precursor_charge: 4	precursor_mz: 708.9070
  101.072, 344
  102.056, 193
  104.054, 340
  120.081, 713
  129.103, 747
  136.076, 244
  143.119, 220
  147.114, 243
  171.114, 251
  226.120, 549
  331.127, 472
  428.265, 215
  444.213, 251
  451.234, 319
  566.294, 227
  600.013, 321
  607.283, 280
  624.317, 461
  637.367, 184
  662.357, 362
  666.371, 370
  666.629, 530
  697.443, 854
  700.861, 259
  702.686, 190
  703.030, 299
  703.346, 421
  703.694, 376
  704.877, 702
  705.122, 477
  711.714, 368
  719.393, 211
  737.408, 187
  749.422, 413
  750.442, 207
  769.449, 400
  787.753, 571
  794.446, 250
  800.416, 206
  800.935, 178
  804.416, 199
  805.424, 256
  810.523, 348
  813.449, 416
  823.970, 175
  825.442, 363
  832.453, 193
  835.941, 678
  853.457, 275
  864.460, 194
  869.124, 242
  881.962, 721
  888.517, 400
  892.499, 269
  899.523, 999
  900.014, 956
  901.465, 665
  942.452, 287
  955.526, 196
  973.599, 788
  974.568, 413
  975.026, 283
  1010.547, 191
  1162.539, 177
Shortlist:
#1 VAPQMPLGLQPLSKDQIQTVKNWIK	0.90
PTMs: none
Chemical formula: C129H214N34O35S
Calculated monoisotopic mass: 2831.5732 Da
Matched intensity: 28%
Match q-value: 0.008
Species: Acididesulfobacillus acetoxydans
Stretches of unproven order: V1-A2, P3-M5, G8-Q10, P11-L12, S13-Q18, T19-I24
Peak annotations: 899.523 [y15++]; 900.014 [b17-H2O++]; 129.103 [y1-H2O]; 624.317 [b6]; 888.517 [y7]; 769.449 [y20+++]; 101.072 [immonium Q]; 104.054 [immonium M]; 600.013 [y15+++]; 607.283 [b6-NH3]; 171.114 [b2]; 794.446 [y13++]; 147.114 [y1]; 143.119 [a2]; 428.265 [y3-H2O]; 719.393 [b7-H2O]; 737.408 [b7]

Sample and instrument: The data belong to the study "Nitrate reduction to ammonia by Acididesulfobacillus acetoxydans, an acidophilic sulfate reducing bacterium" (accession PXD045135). The sample derives from Acididesulfobacillus acetoxydans. Sample details: strain: DSM 29876; material: cells; medium: anoxic basal medium with glycerol and yeast extract; time: mid-exponential phase; treatment: sulfate as electron acceptor (20 mM sulfate). The digestion used trypsin. MS/MS on Orbitrap Exploris 480, fragmentation by HCD.